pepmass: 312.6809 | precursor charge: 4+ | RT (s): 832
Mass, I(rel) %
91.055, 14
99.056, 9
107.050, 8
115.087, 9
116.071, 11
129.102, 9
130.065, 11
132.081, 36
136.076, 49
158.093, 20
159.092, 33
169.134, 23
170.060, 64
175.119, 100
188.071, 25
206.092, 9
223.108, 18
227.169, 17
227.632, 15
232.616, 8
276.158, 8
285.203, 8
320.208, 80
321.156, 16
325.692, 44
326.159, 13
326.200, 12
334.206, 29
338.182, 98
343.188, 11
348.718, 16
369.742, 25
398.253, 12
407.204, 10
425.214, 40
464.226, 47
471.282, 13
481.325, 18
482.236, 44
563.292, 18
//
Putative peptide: WRKPVVGSYR [99%]
Calculated monoisotopic mass: 1246.6935 Da; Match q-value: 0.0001; Observed mass: 1246.694 Da
Annotation:
mz,ion
175.119,y1
338.182,y2
425.214,y3
482.236,y4
343.188,b2
471.282,b3
334.206,b5++
158.093,y1-NH3
321.156,y2-NH3
407.204,y3-H2O
464.226,y4-H2O
232.616,y4-H2O++
563.292,y5-H2O
326.159,b2-NH3
227.632,b3-NH3++
276.158,b4-NH3++
325.692,b5-NH3++
285.203,RK internal
481.325,RKPV internal
136.076,imm. Y
159.092,imm. W

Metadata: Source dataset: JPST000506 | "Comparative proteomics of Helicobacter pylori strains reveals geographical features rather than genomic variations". Cleaved with trypsin.